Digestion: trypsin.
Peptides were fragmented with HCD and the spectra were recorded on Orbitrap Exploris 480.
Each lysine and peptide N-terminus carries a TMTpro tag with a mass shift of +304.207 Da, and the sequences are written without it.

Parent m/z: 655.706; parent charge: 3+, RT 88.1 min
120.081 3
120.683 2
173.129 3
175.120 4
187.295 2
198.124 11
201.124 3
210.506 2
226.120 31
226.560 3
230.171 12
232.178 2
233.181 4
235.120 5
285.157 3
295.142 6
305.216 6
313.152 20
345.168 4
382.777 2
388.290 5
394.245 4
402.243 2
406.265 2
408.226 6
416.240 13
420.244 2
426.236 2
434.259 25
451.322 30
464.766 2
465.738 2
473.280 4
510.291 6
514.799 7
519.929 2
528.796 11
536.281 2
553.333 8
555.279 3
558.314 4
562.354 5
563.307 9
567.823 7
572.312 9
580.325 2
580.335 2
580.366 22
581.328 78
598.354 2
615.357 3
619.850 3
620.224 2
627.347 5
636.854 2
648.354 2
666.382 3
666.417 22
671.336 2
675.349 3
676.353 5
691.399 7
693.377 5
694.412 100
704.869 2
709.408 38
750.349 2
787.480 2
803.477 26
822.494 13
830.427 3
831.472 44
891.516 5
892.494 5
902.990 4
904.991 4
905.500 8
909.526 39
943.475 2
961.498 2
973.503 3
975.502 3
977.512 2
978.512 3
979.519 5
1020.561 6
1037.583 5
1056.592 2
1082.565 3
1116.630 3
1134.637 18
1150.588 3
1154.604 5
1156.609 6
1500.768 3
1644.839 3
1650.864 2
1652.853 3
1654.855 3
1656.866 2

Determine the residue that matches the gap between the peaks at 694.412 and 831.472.
Difference 137.060, in line with histidine (H) (residue mass 137.059).

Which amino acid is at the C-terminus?
Lysine [K].

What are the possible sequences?
#1 EFIHPQSIEEK (confident, 99%)

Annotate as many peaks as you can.
immonium F at 120.08 | int SI-CO at 173.13 | int PQ-CO at 198.12 | int SI at 201.12 | int PQ at 226.12 | int HP at 235.12 | int PQS-H2O at 295.14 | tag ion at 305.22 | int PQS at 313.15 | a1 at 406.27 | b4++ at 416.24 | int PQSI at 426.24 | b1 at 434.26 | y1 at 451.32 | b5++ at 464.77 | y6-H2O++ at 510.29 | b6++ at 528.80 | a2 at 553.33 | int PQSIE at 555.28 | y2-H2O at 562.35 | y7++ at 567.82 | b7++ at 572.31 | y2 at 580.37 | b2 at 581.33 | b8-H2O++ at 619.85 | y8-H2O++ at 627.35 | a3 at 666.42 | y3-H2O at 691.40 | b9++ at 693.38 | b3 at 694.41 | y3 at 709.41 | a4 at 803.48 | y4 at 822.49 | b4 at 831.47 | y5-H2O at 891.52 | y5-NH3 at 892.49 | y5 at 909.53 | y6-NH3 at 1020.56 | y6 at 1037.58 | b6 at 1056.59 | y7-H2O at 1116.63 | y7 at 1134.64

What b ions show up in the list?
b1, b2, b3, b4, b5, b6, b7 and b9.

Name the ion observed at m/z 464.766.
m/z 464.766: b5++, the first 5 residues (EFIHP), charge 2+.